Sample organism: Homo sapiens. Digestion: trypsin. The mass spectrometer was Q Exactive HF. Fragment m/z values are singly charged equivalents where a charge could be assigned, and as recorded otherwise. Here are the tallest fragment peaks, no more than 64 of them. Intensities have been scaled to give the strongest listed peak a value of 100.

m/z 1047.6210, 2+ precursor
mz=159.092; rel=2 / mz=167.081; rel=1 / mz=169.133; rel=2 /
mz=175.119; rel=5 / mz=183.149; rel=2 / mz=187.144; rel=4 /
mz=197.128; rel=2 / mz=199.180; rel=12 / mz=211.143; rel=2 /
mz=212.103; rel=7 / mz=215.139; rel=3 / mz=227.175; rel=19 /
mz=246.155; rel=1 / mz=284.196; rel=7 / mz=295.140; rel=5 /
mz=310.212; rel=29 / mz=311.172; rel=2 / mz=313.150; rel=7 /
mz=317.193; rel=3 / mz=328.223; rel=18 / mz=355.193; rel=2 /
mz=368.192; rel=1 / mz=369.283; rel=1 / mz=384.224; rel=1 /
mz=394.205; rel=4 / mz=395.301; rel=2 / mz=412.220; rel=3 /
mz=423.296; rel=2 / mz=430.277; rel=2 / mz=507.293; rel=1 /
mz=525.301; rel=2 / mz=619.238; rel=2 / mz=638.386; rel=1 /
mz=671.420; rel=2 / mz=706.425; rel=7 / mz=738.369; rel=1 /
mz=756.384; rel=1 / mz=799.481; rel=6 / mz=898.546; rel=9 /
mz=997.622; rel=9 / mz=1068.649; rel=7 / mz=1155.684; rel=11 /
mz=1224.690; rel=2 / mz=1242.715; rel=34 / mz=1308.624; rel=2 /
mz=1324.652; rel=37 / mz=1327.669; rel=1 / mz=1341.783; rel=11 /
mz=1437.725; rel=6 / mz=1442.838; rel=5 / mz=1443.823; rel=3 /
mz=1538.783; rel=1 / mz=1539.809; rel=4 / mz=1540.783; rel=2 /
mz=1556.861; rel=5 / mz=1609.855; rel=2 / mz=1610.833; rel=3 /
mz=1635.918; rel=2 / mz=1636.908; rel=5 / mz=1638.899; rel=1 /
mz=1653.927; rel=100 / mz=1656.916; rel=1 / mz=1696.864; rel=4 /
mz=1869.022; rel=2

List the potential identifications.
ILTIPNTVSSAVVQQLLAAR (near certain)

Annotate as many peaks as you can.
175.119 -> y1 | 246.155 -> y2 | 317.193 -> y3 | 430.277 -> y4 | 671.420 -> y6 | 799.481 -> y7 | 898.546 -> y8 | 997.622 -> y9 | 1068.649 -> y10 | 1155.684 -> y11 | 1242.715 -> y12 | 1341.783 -> y13 | 1442.838 -> y14 | 1556.861 -> y15 | 1653.927 -> y16 | 227.175 -> b2 | 328.223 -> b3 | 1635.918 -> y16-18 | 1636.908 -> y16-17 | 310.212 -> b3-18 | 423.296 -> b4-18 | 199.180 -> a2 | 183.149 -> internal IP-28 | 187.144 -> internal LT-28 | 197.128 -> internal LT-18 | 211.143 -> internal IP | 212.103 -> internal PN | 215.139 -> internal LT | 295.140 -> internal PNT-18 | 313.150 -> internal PNT | 412.220 -> internal PNTV

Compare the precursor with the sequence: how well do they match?
Error +3.2 ppm vs. calculated m/z 1047.6177.

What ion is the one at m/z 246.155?
Assignment for m/z 246.155: y2, i.e. the last 2 residues (AR), charge 1+.

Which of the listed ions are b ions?
b2 and b3.